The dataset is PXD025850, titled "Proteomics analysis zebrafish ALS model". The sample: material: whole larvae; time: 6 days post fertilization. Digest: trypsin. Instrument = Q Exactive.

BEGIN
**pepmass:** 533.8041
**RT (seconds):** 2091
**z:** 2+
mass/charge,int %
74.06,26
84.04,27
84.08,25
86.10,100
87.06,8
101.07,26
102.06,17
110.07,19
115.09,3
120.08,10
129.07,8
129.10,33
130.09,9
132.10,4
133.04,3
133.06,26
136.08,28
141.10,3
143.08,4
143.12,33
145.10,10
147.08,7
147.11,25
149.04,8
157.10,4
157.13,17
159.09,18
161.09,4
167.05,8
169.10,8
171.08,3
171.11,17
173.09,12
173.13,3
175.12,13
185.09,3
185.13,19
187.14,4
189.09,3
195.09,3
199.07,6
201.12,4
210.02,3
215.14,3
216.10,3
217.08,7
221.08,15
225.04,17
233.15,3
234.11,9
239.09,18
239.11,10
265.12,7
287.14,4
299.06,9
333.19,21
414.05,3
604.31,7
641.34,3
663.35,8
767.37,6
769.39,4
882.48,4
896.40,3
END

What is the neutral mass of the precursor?
1065.594 Da, where the mass equals 2 times (m/z − 1.00728).

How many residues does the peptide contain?
9 residues.

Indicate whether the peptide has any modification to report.
No, nothing to report.

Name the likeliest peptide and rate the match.
1) IAIQTQQHK [high]

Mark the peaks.
ion	m/z
L/I immonium	86.10
y1-H2O	129.10
Q-NH3 immonium	84.04
Q immonium	101.07
T immonium	74.06
y1	147.11
K-NH3 immonium	84.08
b2	185.13
H immonium	110.07
a2	157.13
y1-NH3	130.09
y7	882.48
y6	769.39
y5	641.34

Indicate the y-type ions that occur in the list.
y1, y5, y6 and y7.

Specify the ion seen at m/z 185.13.
m/z 185.13 corresponds to b2, i.e. the first 2 residues (IA), charge 1+.

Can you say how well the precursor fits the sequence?
The deviation from the calculated m/z of 533.8038 is +0.5 ppm.